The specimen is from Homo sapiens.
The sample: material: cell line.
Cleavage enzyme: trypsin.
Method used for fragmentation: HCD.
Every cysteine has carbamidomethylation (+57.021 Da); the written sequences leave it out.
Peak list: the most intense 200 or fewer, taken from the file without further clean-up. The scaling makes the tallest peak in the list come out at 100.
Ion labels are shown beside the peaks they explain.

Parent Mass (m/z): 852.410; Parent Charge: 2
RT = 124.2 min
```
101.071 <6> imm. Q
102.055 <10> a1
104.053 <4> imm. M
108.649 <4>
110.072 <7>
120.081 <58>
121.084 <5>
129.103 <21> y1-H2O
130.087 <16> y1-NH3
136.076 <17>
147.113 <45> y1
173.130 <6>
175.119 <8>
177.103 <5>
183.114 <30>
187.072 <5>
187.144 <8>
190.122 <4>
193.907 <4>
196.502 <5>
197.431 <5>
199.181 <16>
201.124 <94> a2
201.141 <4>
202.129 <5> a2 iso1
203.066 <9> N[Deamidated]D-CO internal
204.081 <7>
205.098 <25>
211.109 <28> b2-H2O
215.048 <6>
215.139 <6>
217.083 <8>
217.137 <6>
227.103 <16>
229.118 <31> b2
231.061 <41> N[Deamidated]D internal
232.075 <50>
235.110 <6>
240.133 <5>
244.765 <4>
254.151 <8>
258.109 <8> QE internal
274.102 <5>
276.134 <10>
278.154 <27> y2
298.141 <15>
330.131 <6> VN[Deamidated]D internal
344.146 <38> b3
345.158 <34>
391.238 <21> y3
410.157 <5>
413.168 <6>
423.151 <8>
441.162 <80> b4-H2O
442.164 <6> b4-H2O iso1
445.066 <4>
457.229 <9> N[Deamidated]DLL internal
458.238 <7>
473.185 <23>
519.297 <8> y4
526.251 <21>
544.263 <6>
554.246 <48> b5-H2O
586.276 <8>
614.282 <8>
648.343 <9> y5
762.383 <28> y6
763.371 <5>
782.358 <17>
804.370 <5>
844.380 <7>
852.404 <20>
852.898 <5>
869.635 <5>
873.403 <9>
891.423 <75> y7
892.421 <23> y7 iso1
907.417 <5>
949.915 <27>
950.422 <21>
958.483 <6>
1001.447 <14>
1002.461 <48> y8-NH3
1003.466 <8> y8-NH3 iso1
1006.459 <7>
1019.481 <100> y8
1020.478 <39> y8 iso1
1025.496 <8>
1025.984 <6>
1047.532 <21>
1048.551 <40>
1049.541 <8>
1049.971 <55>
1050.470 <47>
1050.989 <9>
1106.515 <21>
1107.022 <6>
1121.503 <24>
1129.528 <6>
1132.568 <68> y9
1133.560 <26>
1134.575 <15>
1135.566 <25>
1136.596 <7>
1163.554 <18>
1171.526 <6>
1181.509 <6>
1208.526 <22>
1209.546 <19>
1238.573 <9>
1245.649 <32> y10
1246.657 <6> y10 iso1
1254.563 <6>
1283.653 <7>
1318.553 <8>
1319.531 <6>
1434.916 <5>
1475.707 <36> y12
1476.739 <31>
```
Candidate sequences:
1) EVN[Deamidated]DLLQENEQLMK (99%)
PTMs: deamidation on N3
Elemental formula: C71H118N18O28S
Share of listed intensity explained: 48%
Bond coverage: 12 of 13
From protein: Centromere protein F (CENPF, P49454)